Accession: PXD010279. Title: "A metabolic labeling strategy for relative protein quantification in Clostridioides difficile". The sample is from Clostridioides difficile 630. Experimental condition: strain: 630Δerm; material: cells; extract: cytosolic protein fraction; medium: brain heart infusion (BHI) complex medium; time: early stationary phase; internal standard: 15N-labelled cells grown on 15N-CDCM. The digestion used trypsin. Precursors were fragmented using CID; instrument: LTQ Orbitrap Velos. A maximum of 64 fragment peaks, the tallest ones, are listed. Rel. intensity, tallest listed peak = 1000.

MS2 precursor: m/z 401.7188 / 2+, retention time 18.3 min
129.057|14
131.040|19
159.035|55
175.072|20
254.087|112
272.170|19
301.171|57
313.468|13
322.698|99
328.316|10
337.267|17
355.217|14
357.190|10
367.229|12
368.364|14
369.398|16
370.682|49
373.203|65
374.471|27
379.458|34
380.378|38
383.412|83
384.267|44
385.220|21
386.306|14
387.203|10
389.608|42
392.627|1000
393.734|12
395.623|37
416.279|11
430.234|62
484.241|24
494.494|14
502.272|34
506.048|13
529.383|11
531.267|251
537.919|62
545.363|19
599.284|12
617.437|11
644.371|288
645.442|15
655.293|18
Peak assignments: {"430.234": "y4", "531.267": "y5", "644.371": "y6", "272.170": "b3", "373.203": "b4", "599.284": "b6", "484.241": "b5-H2O"}
Proposed peptide: GTLTEPGK (0.99)
Error: -0.2 ppm; Matched intensity: 26%; Cleavages seen: 4 of 7; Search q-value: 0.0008; Organism: Clostridioides difficile; Measured neutral mass: 801.423 Da